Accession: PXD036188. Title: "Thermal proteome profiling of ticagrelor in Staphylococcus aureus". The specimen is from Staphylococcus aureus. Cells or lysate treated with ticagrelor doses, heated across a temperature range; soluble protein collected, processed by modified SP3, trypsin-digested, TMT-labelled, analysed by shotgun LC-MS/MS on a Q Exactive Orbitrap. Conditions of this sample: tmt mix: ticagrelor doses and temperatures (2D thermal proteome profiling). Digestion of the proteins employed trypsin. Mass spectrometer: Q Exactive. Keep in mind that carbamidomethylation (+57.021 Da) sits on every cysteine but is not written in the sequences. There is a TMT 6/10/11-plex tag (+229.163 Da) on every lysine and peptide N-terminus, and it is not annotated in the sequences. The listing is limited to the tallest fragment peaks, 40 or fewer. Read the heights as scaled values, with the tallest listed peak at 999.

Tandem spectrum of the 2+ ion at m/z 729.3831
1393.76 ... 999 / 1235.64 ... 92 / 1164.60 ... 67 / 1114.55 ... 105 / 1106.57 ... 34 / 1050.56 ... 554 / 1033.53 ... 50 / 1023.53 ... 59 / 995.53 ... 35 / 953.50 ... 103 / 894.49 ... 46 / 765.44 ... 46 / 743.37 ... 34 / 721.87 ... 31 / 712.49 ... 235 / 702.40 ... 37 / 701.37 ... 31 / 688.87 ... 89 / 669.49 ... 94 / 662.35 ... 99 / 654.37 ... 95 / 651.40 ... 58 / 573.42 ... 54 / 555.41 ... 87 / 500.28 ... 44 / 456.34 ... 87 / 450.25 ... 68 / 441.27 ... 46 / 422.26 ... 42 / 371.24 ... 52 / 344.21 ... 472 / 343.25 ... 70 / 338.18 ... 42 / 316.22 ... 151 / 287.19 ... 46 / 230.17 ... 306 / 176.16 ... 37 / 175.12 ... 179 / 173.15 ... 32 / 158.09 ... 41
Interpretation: NPPINEEM(ox)LR
Confidence: confident
Elemental formula: C59[13C]4H105N16[15N]O20S; Monoisotopic mass: 1456.7547 Da; Mass error: -2.1 ppm; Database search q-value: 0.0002; Organism: Staphylococcus aureus; Measured neutral mass: 1456.752 Da
Fragment ions:
175.12 y1 +R
1114.55 y9
344.21 b1 +N
441.27 b2 +P
651.40 b4 +PI
765.44 b5 +N
894.49 b6 +E
1023.53 b7 +E
158.09 y1-NH3
371.24 y3-CH4SO
500.28 y4-CH4SO
743.37 y6-CH4SO
953.50 y8-CH4SO
1050.56 y9-CH4SO
1106.57 b8-CH4SO
316.22 a1
995.53 a7
230.17 whole tag